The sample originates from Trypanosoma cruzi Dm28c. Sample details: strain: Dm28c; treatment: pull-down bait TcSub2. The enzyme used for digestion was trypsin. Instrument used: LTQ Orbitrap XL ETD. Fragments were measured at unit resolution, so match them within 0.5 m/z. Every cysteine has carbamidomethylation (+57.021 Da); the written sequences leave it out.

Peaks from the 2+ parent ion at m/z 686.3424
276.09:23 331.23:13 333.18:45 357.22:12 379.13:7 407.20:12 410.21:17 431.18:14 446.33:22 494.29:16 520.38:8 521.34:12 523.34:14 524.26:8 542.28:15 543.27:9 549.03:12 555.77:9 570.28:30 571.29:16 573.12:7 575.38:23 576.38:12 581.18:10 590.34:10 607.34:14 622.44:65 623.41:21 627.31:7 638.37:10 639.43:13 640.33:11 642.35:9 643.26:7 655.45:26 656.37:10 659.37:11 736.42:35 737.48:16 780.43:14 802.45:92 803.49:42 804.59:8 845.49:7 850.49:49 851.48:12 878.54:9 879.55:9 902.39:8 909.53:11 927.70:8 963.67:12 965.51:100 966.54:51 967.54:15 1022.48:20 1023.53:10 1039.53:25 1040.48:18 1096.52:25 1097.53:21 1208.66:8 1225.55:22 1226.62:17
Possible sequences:
1. GAFMYLNELWK (prob. 99%)
Modified residues: none
Chemical formula: C66H94N14O16S
Bond coverage: 8 of 10
Measured neutral mass: 1370.670 Da
Order not fixed by the main ion series: G1-A2, L6-N7
Fragment annotation:
y7: 965.51
y6: 802.45
y9++: 622.44
y7 isotope: 966.54
y2: 333.18
y6 isotope: 803.49
b5: 570.28
y8: 1096.52
b9: 1039.53
b3: 276.09
y4: 575.38
y3: 446.33
b10: 1225.55
y8 isotope: 1097.53
b9-NH3: 1022.48
b9 isotope: 1040.48
a5: 542.28
b7-NH3: 780.43
b4: 407.20
y8++: 549.03
b9-NH3 isotope: 1023.53
b10-NH3: 1208.66
a4: 379.13